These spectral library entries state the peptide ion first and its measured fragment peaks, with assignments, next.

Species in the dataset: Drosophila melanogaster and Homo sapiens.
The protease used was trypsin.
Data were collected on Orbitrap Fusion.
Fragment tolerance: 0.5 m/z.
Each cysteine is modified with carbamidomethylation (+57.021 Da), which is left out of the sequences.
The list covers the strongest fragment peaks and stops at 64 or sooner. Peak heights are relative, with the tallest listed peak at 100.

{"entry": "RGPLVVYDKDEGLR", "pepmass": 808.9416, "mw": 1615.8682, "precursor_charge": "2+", "ms2": [[129.14, 27, "a1"], [130.16, 12], [147.12, 9], [157.06, 14, "y1-H2O"], [175.11, 23, "y1"], [183.03, 8], [197.05, 7, "b2-NH3"], [199.13, 8], [200.11, 17], [313.10, 8], [322.09, 7], [323.13, 8], [345.19, 34, "y3"], [346.19, 7], [381.13, 10], [387.20, 6], [390.09, 6], [423.24, 7], [474.22, 85, "y4"], [475.10, 21, "y4 iso1"], [504.18, 7], [522.08, 7], [523.25, 7, "b5"], [550.11, 16], [622.34, 9, "b6"], [625.24, 7], [663.20, 7], [698.41, 6], [699.92, 8], [708.07, 6], [717.31, 48, "y6"], [718.31, 23, "y6 iso1"], [730.35, 6], [731.27, 10], [750.15, 9], [756.43, 8], [759.85, 17], [760.67, 8], [769.42, 8], [770.82, 9], [779.11, 13], [779.82, 6], [788.12, 7], [791.49, 15], [792.18, 9], [792.86, 8], [799.62, 10], [800.51, 100], [801.25, 37], [802.13, 10], [804.60, 6], [811.20, 13], [883.28, 11], [886.30, 6], [900.37, 46, "b8"], [901.31, 24, "b8 iso1"], [902.33, 10], [1072.33, 7], [1094.38, 6, "y9"], [1126.24, 8], [1127.47, 7], [1143.45, 40, "b10"], [1144.48, 29, "b10 iso1"], [1145.48, 10]]}
Est. probability: 99%